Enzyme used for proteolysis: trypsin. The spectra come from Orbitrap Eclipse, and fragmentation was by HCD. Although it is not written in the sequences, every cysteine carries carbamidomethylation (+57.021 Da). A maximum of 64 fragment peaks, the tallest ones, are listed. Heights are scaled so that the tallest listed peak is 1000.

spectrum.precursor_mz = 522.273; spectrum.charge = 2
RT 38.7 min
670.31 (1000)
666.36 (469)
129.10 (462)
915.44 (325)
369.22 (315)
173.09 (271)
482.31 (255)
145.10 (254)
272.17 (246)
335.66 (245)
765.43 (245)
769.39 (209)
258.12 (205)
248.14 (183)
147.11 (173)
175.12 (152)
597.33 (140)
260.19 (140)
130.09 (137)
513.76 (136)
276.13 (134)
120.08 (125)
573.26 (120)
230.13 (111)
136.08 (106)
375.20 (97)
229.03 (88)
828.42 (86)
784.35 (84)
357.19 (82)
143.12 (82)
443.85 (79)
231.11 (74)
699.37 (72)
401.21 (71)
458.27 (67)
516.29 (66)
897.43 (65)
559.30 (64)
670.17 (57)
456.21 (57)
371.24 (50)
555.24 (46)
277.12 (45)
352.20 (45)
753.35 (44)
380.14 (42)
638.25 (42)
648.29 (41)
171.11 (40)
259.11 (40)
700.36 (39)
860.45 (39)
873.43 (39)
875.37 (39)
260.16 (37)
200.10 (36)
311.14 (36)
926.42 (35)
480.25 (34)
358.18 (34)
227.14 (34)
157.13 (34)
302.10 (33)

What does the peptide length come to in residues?
8 residues long.

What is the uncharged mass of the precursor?
Neutral mass: 1042.531 Da; formula: (m/z − 1.00728) × 2.

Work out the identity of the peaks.
120.08: imm. F
129.10: y1-H2O
130.09: y1-NH3
136.08: imm. Y
147.11: y1
260.19: y2
513.76: parent-NH3++
699.37: y5
784.35: b6
828.42: y6
897.43: b7
915.44: y7

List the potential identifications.
KSEYFELK
Certainty: 99%
Close rivals: -